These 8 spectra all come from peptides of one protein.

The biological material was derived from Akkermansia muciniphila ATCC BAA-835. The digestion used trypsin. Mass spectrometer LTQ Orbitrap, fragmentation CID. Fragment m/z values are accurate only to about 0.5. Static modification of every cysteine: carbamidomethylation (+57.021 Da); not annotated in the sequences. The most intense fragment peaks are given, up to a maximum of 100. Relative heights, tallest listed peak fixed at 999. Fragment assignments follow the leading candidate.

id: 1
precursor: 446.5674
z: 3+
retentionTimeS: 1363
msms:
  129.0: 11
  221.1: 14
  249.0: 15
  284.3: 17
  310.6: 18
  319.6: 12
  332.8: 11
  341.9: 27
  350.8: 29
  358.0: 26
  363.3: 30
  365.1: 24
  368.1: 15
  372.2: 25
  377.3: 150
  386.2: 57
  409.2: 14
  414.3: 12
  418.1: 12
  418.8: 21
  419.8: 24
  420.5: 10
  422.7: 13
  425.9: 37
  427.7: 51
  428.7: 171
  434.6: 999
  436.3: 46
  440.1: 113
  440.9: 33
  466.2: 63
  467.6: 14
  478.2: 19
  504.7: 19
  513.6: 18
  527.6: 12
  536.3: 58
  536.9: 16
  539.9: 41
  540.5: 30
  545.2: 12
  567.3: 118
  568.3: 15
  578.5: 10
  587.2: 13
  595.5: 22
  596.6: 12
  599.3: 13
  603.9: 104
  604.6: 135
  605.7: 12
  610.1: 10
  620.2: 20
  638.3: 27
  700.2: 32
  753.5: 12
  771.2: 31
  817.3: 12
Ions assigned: y3 (365.1), y4 (466.2), y5 (567.3), y6 (638.3), b7 (700.2), b7(2+) (350.8), y11-H2O(2+) (536.3), b8-H2O(2+) (377.3), y5+i (568.3)
Peptide call: TFHVGGTATTAFK, probability 99%

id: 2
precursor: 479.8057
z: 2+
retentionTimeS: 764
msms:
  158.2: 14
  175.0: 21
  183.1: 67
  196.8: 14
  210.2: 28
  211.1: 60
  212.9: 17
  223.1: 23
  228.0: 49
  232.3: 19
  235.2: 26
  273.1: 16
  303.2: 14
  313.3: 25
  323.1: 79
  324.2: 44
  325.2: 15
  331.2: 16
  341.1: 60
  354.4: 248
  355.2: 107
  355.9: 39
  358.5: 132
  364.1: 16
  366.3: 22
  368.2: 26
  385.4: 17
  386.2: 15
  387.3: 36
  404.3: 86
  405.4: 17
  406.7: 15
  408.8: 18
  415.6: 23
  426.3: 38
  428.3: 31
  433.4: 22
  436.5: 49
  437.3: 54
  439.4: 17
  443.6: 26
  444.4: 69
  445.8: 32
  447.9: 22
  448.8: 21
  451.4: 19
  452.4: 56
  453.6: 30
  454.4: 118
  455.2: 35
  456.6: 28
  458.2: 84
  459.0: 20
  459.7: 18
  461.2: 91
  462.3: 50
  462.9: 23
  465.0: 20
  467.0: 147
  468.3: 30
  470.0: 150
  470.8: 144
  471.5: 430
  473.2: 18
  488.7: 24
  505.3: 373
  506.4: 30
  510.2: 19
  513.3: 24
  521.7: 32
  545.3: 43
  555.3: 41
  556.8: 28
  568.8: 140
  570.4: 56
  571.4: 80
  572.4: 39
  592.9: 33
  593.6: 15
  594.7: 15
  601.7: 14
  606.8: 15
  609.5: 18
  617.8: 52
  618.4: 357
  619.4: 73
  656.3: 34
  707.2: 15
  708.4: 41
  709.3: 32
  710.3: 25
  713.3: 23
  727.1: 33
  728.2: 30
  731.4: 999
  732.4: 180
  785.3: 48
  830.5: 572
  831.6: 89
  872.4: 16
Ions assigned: y4 (404.3), y5 (505.3), y6 (618.4), y7 (731.4), y8 (830.5), b4 (454.4), b2-H2O (210.2), b4-NH3 (437.3), a3 (313.3), y4+i (405.4), b4+i (455.2), y5+i (506.4), y6+i (619.4), y7+i (732.4), y8+i (831.6)
Peptide call: KVIITTAGR, probability 99%

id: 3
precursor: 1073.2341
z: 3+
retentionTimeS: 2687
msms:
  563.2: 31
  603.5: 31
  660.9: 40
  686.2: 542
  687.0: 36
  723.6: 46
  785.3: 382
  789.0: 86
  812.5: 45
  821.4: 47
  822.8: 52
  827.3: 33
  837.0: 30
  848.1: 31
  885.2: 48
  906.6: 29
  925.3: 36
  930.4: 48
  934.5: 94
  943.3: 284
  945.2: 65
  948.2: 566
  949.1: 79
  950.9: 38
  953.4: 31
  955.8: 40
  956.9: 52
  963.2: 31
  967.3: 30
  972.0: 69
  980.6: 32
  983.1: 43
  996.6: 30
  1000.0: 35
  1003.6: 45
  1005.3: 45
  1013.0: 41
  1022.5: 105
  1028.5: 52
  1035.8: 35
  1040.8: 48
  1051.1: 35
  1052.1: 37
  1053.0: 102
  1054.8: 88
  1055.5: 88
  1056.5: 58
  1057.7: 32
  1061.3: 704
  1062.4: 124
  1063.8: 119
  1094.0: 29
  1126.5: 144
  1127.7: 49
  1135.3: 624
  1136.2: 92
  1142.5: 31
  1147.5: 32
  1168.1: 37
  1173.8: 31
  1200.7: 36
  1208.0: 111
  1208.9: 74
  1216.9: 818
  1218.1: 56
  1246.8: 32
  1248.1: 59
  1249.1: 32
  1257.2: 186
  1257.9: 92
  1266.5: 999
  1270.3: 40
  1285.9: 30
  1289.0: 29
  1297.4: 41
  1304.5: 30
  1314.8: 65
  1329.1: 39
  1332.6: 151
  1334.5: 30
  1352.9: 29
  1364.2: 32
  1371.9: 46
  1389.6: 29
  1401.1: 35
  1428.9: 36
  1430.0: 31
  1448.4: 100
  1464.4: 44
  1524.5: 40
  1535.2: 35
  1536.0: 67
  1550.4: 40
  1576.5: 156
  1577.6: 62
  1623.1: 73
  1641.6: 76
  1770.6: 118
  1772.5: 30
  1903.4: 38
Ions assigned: y7 (686.2), y8 (785.3), y9 (948.2), y10 (1061.3), y13 (1332.6), y16(2+) (821.4), b7 (827.3), b12 (1448.4), b13 (1576.5), b13(2+) (789.0), b15 (1772.5), b16(2+) (943.3), b17(2+) (972.0), b18(2+) (1022.5), b20(2+) (1135.3), b21(2+) (1216.9), b22(2+) (1266.5), y9-H2O (930.4), b16-H2O(2+) (934.5), b20-H2O(2+) (1126.5), b21-H2O(2+) (1208.0), b22-H2O(2+) or b22-NH3(2+) (1257.9), y7+i (687.0), y9+i (949.1), y10+i (1062.4), b13+i (1577.6)
Peptide call: IENEQGRELESYQPVIGTILYVPNGGTIK, probability 99%

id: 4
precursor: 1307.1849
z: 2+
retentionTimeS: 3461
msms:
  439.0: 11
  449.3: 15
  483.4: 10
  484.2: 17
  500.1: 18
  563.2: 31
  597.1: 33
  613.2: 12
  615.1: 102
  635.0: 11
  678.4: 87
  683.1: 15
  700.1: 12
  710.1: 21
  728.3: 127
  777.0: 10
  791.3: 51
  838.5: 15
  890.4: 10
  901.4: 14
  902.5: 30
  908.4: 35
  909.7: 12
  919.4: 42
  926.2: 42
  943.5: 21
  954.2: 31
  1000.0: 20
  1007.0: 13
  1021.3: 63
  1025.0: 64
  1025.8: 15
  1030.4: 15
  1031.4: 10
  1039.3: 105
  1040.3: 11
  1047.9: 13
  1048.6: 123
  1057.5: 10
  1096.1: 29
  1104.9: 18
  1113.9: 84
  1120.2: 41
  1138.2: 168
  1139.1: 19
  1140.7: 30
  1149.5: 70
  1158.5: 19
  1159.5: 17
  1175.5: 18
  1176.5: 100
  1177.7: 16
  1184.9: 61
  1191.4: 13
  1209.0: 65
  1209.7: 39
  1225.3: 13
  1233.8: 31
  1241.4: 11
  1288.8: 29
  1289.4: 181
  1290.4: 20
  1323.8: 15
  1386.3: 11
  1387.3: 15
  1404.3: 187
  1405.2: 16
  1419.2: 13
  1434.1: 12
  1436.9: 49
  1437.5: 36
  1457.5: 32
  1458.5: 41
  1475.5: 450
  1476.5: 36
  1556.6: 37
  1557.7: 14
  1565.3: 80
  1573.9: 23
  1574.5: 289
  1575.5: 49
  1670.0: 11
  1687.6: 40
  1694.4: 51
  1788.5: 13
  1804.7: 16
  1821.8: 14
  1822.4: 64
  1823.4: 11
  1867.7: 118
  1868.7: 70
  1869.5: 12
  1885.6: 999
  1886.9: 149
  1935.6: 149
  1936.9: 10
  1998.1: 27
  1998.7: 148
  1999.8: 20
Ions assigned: y5 (563.2), y6 (678.4), y7 (791.3), y8 (919.4), y10 (1176.5), y11 (1289.4), y12 (1404.3), y13 (1475.5), y14 (1574.5), y15 (1687.6), y17 (1885.6), y17(2+) (943.5), y18 (1998.7), y20(2+) (1113.9), y21(2+) (1149.5), y22(2+) (1184.9), b6 (615.1), b7 (728.3), b9 (926.2), b10 (1039.3), b11 (1138.2), b12 (1209.7), b14 (1437.5), b18 (1935.6), y13-H2O (1457.5), y13-NH3 (1458.5), y14-H2O (1556.6), y17-H2O (1867.7), b6-H2O (597.1), b7-H2O (710.1), b9-H2O (908.4), b10-H2O (1021.3), y19-H2O(2+) or y9 (1048.6), b10+i (1040.3), b11+i (1139.1), y10+i (1177.7), y11+i (1290.4), y12+i (1405.2), y13+i (1476.5), y14-H2O+i (1557.7), y14+i (1575.5), y18+i (1999.8)
Peptide call: MLAAIDLPTLVADLQEQLDNTNSK, probability 99%

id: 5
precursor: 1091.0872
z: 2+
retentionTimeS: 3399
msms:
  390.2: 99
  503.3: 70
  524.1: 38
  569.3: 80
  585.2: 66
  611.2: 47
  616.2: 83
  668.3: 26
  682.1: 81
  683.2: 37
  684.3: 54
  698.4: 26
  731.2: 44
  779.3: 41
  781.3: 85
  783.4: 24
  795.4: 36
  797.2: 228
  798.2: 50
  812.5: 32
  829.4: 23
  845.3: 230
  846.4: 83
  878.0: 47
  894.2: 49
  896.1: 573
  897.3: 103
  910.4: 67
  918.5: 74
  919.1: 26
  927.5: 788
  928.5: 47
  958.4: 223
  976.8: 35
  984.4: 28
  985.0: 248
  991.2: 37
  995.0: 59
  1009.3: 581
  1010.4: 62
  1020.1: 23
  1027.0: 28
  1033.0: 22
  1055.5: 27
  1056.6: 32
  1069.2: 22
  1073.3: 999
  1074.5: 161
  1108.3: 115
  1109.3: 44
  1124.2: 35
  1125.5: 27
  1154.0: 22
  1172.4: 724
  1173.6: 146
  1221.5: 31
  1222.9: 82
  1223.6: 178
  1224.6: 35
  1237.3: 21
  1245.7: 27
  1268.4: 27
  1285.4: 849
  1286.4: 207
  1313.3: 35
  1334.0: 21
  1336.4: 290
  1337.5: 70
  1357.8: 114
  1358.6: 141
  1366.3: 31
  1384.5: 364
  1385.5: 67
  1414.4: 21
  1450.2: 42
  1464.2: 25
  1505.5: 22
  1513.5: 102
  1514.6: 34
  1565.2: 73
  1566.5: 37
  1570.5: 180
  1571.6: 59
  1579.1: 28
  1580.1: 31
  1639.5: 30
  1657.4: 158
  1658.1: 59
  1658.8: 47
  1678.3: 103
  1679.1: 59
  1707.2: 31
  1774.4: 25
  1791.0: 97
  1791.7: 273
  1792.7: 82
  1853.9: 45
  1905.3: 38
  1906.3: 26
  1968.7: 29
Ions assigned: y5 (616.2), y6 (731.2), y7 (845.3), y8 (958.4), y9 (1073.3), y10 (1172.4), y11 (1285.4), y12 (1384.5), y13 (1513.5), y14 (1570.5), y15 (1657.4), y15(2+) (829.4), y17 (1853.9), y17(2+) (927.5), y18 (1968.7), y18(2+) (985.0), b5 (524.1), b6 (611.2), b8 (797.2), b9 (896.1), b10 (1009.3), b11 (1108.3), b12 (1223.6), b13 (1336.4), b17 (1791.7), y11-NH3 (1268.4), b8-H2O (779.3), b8+i (798.2), y7+i (846.4), b9+i (897.3), b10+i (1010.4), y9+i (1074.5), b11+i (1109.3), b12+i (1224.6), y11+i (1286.4), b13+i (1337.5), y12+i (1385.5), y13+i (1514.6), y14+i (1571.6), b17+i (1792.7)
Peptide call: IVDPVSGEVIVDINDLINEK, probability 99%

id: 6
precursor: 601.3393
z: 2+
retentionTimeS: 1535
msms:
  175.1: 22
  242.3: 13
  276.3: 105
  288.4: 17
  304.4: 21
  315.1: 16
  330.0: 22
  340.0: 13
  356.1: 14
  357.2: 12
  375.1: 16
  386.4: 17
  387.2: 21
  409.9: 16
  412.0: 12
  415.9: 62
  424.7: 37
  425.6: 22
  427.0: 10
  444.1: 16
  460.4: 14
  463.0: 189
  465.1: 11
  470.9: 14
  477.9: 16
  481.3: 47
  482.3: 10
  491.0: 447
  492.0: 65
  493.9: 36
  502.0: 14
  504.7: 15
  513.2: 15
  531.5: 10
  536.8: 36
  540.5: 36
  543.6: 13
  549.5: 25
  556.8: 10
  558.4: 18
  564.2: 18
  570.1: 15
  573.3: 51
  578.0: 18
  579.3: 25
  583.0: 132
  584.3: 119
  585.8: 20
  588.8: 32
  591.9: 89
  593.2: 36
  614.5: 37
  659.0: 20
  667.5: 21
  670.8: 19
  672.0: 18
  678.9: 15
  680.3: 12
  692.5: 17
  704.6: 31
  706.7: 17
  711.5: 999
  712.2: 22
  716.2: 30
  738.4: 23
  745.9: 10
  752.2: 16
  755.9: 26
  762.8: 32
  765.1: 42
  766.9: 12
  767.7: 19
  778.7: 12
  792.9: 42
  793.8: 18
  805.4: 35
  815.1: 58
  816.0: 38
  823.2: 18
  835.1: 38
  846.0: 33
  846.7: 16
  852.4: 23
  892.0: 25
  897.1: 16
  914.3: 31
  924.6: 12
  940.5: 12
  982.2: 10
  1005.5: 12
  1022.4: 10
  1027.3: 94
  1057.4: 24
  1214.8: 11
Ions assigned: y1 (175.1), y3 (387.2), y6 (711.5), y7(2+) (424.7), y8(2+) (481.3), b4 (491.0), b6 (716.2), b7 (815.1), b8 (914.3), b9 (1027.3), a4 (463.0), prec-H2O(2+) (591.9), b4+i (492.0), b7+i (816.0)
Peptide call: (-17.03)-QELHPQVVIR, probability 99%

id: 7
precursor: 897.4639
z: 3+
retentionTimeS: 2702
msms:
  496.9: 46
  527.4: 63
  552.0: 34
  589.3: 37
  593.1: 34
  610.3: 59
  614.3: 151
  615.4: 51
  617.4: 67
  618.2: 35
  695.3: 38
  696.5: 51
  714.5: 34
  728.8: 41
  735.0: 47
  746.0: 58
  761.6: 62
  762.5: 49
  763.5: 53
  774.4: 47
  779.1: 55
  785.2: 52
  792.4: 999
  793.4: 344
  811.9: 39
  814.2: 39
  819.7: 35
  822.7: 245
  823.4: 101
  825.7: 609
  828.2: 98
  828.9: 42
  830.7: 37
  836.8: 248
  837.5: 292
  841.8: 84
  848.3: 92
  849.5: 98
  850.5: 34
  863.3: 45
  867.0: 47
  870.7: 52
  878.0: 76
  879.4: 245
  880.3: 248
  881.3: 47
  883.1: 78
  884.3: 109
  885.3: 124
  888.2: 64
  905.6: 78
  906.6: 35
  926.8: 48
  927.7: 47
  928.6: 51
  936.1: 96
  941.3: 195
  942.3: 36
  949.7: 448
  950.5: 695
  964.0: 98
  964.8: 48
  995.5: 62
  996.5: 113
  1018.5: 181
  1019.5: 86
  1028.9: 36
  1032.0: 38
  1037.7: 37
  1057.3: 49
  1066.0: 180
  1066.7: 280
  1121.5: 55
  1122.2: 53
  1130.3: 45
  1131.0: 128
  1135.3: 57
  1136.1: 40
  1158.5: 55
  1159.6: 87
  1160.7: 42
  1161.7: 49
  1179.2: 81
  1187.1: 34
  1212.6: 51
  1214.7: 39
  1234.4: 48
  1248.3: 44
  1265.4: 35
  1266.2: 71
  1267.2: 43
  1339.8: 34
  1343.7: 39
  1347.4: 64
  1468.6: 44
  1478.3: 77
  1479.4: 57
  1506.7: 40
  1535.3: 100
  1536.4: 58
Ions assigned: y7 (695.3), y8 (792.4), y10 (1018.5), y12 (1212.6), y13 (1343.7), y14(2+) (728.8), y18(2+) (964.0), y20(2+) (1066.0), y21(2+) (1131.0), y22(2+) (1187.1), y23(3+) (825.7), b15(2+) (836.8), b17(2+) (950.5), y8-H2O (774.4), b16-H2O(2+) (884.3), b15-H2O(2+) or b15-NH3(2+) (828.2), y8+i (793.4), y10+i (1019.5)
Peptide call: TDTLEGFKENVIMGHLIPAGTGFSR, probability 99%

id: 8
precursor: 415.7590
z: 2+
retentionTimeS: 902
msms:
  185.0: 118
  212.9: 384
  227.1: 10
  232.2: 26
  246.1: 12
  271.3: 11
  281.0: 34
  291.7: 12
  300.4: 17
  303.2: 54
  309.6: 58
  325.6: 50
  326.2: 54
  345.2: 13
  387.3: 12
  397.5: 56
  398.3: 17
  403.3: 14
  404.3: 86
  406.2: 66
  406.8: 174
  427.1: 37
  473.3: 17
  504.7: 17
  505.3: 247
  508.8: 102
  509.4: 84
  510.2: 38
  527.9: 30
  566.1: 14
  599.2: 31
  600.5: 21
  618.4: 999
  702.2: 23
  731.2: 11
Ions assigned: y2 (232.2), y3 (303.2), y4 (404.3), y5 (505.3), y6 (618.4), b2 (212.9), b3 (326.2), b4 (427.1), b6 (599.2), y6-H2O (600.5), a2 (185.0), prec-H2O(2+) (406.8)
Peptide call: VIITTAGR, probability 99%

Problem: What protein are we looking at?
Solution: DNA-directed RNA polymerase subunit beta' (rpoC, B2UQY1).

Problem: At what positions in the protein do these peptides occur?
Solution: MLAAIDLPTLVADLQEQLDNTNSK (192-215), KVIITTAGR (581-589), VIITTAGR (582-589), IVDPVSGEVIVDINDLINEK (850-869), TFHVGGTATTAFK (936-948), IENEQGRELESYQPVIGTILYVPNGGTIK (987-1015), QELHPQVVIR (1069-1078), TDTLEGFKENVIMGHLIPAGTGFSR (1332-1356).

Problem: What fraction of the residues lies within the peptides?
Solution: Of 1398 residues, they cover 130 (9%).